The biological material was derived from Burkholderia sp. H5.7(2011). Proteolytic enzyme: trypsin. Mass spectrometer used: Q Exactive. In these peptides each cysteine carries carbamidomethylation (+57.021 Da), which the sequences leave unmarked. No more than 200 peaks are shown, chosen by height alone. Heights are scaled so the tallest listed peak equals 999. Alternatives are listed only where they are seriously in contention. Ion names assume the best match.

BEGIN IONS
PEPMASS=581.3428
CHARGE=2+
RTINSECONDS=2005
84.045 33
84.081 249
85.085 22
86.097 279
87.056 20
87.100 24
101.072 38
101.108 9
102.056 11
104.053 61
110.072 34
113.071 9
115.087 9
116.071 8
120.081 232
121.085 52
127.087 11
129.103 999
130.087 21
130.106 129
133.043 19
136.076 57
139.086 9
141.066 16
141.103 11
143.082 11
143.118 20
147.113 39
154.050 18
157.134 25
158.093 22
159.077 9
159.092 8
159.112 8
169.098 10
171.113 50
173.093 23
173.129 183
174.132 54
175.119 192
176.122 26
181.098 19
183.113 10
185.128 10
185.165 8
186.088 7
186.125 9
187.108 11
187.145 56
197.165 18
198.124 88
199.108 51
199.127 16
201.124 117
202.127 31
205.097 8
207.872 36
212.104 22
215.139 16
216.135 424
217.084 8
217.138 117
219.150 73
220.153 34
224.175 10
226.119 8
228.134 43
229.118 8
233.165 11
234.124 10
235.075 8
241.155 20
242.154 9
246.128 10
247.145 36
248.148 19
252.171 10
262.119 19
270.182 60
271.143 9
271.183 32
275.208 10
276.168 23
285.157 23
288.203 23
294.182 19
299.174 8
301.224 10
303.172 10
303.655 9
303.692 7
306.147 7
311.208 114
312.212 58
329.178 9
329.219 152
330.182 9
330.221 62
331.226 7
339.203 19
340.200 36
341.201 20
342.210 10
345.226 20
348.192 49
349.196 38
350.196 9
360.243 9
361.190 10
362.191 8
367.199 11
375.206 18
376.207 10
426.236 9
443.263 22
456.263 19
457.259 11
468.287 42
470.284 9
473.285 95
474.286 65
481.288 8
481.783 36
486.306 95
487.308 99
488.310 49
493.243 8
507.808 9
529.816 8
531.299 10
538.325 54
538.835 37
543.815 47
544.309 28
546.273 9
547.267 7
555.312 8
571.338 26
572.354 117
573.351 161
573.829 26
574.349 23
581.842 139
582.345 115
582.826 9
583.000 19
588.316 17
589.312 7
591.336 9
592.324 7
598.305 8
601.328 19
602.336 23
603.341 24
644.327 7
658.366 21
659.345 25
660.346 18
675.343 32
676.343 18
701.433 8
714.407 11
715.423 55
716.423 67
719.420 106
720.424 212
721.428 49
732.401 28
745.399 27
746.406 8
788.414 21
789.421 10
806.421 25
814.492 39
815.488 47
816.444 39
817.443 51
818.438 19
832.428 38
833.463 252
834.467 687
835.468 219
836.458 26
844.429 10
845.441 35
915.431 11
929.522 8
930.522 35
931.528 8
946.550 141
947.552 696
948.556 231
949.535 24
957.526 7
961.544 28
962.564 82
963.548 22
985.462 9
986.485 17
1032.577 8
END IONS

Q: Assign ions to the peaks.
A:
175.119: y1 +R
288.203: y2 +L
473.285: y4 +NA
572.354: y5 +V
719.420: y6 +F
833.463: y7 +N
946.550: y8 +I
216.135: b2 +SK
329.219: b3 +I
443.263: b4 +N
158.093: y1-17
342.210: y3-17
456.263: y4-17
816.444: y7-17
929.522: y8-17
198.124: b2-18
199.108: b2-17
311.208: b3-18
426.236: b4-17
301.224: a3
285.157: internal-VNA
299.174: internal-NAL
361.190: internal-NFV
375.206: internal-INF
84.081: imm K-17
86.097: imm L/I
87.056: imm N
101.108: imm K
120.081: imm F
85.085: imm K-17 isotope
87.100: imm L/I isotope
121.085: imm F isotope
176.122: y1 isotope
199.127: b2-18 isotope
217.138: b2 isotope
330.221: b3 isotope
331.226: b3 2nd isotope
376.207: internal-INF isotope

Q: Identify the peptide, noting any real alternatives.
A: SKINFVNALR, very high

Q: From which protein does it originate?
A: Orotate phosphoribosyltransferase (pyrE, A0A1B4PNA1, Burkholderia cepacia), residues 138 to 147.

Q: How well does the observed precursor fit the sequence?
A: That is an error of +3.8 ppm, since the calculated m/z is 581.3406.

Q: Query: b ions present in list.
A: b2, b3 and b4.

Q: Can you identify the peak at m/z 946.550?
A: The peak at m/z 946.550 belongs to y8, i.e. the last 8 residues (INFVNALR), charge 1+.